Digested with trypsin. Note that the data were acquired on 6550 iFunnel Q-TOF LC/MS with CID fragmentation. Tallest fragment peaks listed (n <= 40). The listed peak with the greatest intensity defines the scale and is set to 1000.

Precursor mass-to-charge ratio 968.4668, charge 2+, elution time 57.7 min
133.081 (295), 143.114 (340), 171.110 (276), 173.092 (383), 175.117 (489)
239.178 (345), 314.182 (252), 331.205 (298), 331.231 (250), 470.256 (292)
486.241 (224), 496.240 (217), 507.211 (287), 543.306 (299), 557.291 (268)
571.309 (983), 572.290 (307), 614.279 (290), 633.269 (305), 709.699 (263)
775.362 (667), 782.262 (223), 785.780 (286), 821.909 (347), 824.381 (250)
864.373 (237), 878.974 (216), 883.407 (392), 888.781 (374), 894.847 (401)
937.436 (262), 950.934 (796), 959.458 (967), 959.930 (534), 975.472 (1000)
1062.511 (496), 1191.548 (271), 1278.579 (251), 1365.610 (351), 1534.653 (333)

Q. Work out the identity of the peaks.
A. 171.110 = b2; 173.092 = internal AT; 175.117 = y1; 314.182 = y3-17; 331.205 = y3; 470.256 = b5; 571.309 = b6; 775.362 = y7; 883.407 = y17^2+; 959.458 = prec-18^2+; 959.930 = prec-17^2+; 975.472 = y9; 1062.511 = y10; 1191.548 = y11; 1278.579 = y12; 1365.610 = y13; 1534.653 = b15

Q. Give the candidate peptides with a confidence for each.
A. GLIDATSSESSLEDEAGVR
Confidence in the match: firm, 99%